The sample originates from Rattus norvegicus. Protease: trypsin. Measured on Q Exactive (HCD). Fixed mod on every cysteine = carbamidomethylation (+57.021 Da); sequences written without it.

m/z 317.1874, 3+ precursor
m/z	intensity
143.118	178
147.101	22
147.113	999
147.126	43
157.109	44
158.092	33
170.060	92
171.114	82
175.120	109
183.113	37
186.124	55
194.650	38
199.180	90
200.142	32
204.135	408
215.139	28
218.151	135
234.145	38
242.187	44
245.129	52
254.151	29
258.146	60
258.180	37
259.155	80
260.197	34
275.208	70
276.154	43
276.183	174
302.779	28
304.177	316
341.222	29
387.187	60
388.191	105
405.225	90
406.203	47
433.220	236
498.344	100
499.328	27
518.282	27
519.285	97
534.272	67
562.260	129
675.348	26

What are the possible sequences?
RFEELKK, very high

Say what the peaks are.
147.11 y1 | 304.18 b2 | 433.22 b3 | 276.18 a2 | 562.26 b4 | 405.23 a3 | 275.21 y2 | 242.19 internal-LK | 194.65 y3++ | 258.18 y2-NH3 | 499.33 y4-H2O | 675.35 b5

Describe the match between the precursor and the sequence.
The calculated m/z is 317.1870, so the error is +1.2 ppm.

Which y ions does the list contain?
y1, y2 and y3.

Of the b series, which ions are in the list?
b2, b3, b4 and b5.